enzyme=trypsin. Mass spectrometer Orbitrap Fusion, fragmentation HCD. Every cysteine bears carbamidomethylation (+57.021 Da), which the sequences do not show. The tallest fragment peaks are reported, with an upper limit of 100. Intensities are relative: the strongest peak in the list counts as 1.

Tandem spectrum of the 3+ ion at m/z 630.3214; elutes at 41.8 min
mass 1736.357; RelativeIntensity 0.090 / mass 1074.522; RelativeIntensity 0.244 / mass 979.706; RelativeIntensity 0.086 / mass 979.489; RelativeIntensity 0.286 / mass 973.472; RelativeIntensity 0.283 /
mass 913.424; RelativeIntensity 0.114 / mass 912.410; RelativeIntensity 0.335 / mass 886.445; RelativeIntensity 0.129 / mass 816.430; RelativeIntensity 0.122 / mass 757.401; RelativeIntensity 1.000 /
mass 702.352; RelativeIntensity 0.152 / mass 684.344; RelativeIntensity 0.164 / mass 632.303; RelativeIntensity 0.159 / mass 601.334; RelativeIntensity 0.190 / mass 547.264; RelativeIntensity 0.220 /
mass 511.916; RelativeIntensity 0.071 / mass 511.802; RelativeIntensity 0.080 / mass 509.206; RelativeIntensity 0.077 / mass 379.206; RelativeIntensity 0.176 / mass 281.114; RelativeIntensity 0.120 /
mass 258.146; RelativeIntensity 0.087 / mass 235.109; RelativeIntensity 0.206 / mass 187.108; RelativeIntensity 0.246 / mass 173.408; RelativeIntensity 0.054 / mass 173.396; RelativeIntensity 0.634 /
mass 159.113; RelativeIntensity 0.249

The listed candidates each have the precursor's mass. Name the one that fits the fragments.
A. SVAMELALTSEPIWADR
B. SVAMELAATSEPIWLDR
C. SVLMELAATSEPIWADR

Choose A, SVAMELALTSEPIWADR. Matched b and y ions stand at 9 for A, 3 for B and 7 for C.

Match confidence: 0.99
Matched peaks:
a2 159.11
b2 187.11
b3 258.15
y6++ 379.21
y4 547.26
b7-H2O 684.34
b7 702.35
y6 757.40
y7 886.45
y8 973.47
y9 1074.52